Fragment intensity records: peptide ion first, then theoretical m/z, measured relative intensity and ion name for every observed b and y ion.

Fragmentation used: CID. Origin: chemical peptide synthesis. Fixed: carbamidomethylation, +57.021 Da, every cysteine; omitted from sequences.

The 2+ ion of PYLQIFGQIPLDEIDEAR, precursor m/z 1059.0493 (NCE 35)
374.207 106 b3
375.199 281 y3
490.226 104 y4
502.266 357 b4
529.262 3 y9++
603.310 191 y5
615.350 449 b5
678.344 10 y12++
732.352 829 y6
751.878 12 y13++
762.419 425 b6
808.420 12 y14++
819.440 115 b7
847.379 185 y7
872.449 35 y15++
928.991 152 y16++
947.499 692 b8
960.463 49 y8
1010.523 13 y17++
1057.516 4 y9
1060.583 2 b9
1157.635 11 b10
1170.600 779 y10
1270.719 74 b11
1298.659 183 y11
1355.680 999 y12
1385.746 144 b12
1502.749 948 y13
1514.789 39 b13
1615.833 233 y14
1627.873 71 b14
1742.900 70 b15
1743.891 109 y15
1856.975 17 y16
1871.943 28 b16
1942.980 30 b17

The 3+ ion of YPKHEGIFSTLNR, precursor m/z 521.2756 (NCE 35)
175.119 15 y1
195.113 1 b3++
201.627 5 y3++
252.150 11 y4++
261.123 42 b2
263.642 6 b4++
289.162 79 y2
295.666 36 y5++
328.164 37 b5++
356.674 80 b6++
369.201 133 y6++
389.218 26 b3
402.246 223 y3
413.216 931 b7++
425.743 24 y7++
454.253 3 y8++
486.751 999 b8++
503.294 460 y4
518.775 1 y9++
526.277 12 b4
530.267 95 b9++
580.790 143 b10++
587.304 84 y10++
590.326 824 y5
637.332 96 b11++
651.352 204 y11++
655.320 34 b5
694.354 44 b12++
699.878 249 y12++
712.341 85 b6
737.394 658 y6
825.425 230 b7
850.478 24 y7
907.500 27 y8
972.494 25 b8
1036.542 5 y9
1059.526 6 b9
1160.573 1 b10
1173.601 5 y10

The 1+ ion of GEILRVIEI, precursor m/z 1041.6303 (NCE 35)
300.155 15 b3
374.229 1 y3
413.239 35 b4
569.341 221 b5
629.398 48 y5
668.409 90 b6
742.482 140 y6
781.493 115 b7
855.566 711 y7
910.536 999 b8
984.609 8 y8

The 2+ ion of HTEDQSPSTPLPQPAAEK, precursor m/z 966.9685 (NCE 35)
347.193 37 y3
368.156 19 b3
418.230 6 y4
483.183 170 b4
492.207 3 b9++
515.282 473 y5
569.809 9 y11++
597.275 13 b11++
611.242 166 b5
618.335 41 y12++
643.341 30 y6
698.274 420 b6
709.831 13 b13++
725.880 3 y14++
740.394 624 y7
758.357 56 b14++
783.394 23 y15++
795.327 27 b7
829.394 22 b16++
853.478 61 y8
882.359 97 b8
898.439 49 y17++
950.531 669 y9
983.406 239 b9
1051.578 150 y10
1138.610 85 y11
1193.543 714 b11
1235.663 999 y12
1290.596 26 b12
1322.695 303 y13
1418.655 659 b13
1450.754 265 y14
1565.781 106 y15
1786.824 128 b17

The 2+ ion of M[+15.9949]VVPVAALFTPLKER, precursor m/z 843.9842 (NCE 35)
247.111 32 b2
304.162 19 y2
346.180 286 b3
432.257 32 y3
443.232 41 b4
445.758 14 y7++
502.300 76 y8++
542.301 55 b5
545.341 23 y4
573.338 58 y10++
613.338 108 b6
622.872 12 y11++
642.393 222 y5
671.398 998 y12++
684.375 91 b7
692.407 34 b13++
720.932 325 y13++
743.441 205 y6
770.466 44 y14++
797.459 86 b8
890.509 294 y7
944.527 191 b9
1003.594 196 y8
1045.575 107 b10
1074.631 276 y9
1142.628 30 b11
1145.668 215 y10
1244.736 35 y11
1255.712 9 b12
1341.789 999 y12
1383.807 4 b13
1440.857 29 y13
1512.849 45 b14
1539.926 37 y14

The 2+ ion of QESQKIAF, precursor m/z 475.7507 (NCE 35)
166.086 999 y1
237.123 685 y2
258.108 133 b2
301.151 22 b5++
303.684 14 y5++
345.140 46 b3
347.200 192 y6++
350.207 84 y3
357.693 42 b6++
393.211 676 b7++
411.721 58 y7++
478.302 3 y4
601.294 70 b5
606.361 101 y5
693.393 571 y6
714.378 216 b6
785.415 396 b7
822.436 92 y7

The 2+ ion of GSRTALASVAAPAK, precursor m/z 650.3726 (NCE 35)
218.150 20 y2
301.162 31 b3
315.203 411 y3
329.188 5 b7++
386.240 90 y4
402.210 8 b4
414.253 10 y9++
422.238 18 b9++
457.277 75 y5
473.247 9 b5
493.275 12 b11++
500.295 4 y11++
541.801 8 b12++
556.345 21 y6
577.320 8 b13++
578.346 9 y12++
586.331 104 b6
621.862 6 y13++
643.377 37 y7
657.368 32 b7
714.414 58 y8
744.400 35 b8
827.499 24 y9
843.468 87 b9
898.536 28 y10
914.505 191 b10
985.543 999 b11
999.583 64 y11
1082.595 4 b12
1153.632 103 b13
1155.684 6 y12

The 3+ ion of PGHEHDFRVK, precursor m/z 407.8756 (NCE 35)
146.574 2 b3++
147.113 50 y1
155.081 50 b2
211.095 16 b4++
246.181 34 y2
275.179 601 y4++
279.625 270 b5++
292.140 52 b3
332.692 117 y5++
337.138 348 b6++
401.222 295 y6++
402.282 999 y3
410.672 7 b7++
421.183 168 b4
465.743 72 y7++
488.723 85 b8++
534.273 457 y8++
538.257 140 b9++
549.351 235 y4
558.242 67 b5
562.783 882 y9++
664.378 190 y5
673.269 246 b6
801.437 33 y6
820.337 3 b7
930.479 17 y7

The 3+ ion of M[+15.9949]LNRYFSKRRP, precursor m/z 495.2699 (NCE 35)
214.640 147 y3++
261.127 159 b2
266.139 31 b4++
272.172 192 y2
278.688 419 y4++
322.204 157 y5++
347.671 141 b5++
375.170 338 b3
395.738 241 y6++
421.205 321 b6++
477.269 999 y7++
531.271 199 b4
555.320 269 y8++
556.368 115 y4
606.819 405 b9++
612.341 185 y9++
643.400 78 y5
668.883 56 y10++
684.870 347 b10++
694.334 474 b5
790.468 42 y6
841.403 96 b6
928.435 75 b7
953.532 16 y7
1056.530 21 b8

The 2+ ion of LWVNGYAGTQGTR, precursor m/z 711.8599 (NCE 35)
276.167 30 y2
300.171 552 b2
310.162 1 y6++
333.188 131 y3
399.239 196 b3
427.212 5 y8++
461.247 129 y4
512.744 7 y10++
513.282 135 b4
562.278 338 y11++
562.294 338 y5
570.303 71 b5
619.316 879 y6
655.318 209 y12++
690.353 940 y7
733.367 165 b6
804.404 263 b7
853.416 265 y8
861.425 47 b8
910.438 498 y9
962.473 46 b9
1024.481 939 y10
1090.532 99 b10
1123.549 999 y11
1147.553 19 b11
1248.601 59 b12

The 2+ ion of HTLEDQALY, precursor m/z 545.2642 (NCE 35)
182.081 220 y1
239.114 1 b2
295.165 165 y2
352.198 2 b3
362.667 3 b6++
366.202 25 y3
398.185 183 b7++
454.727 999 b8++
481.241 22 b4
494.261 5 y4
596.267 5 b5
609.288 17 y5
724.326 49 b6
738.330 3 y6
795.363 482 b7
851.415 1 y7
908.447 619 b8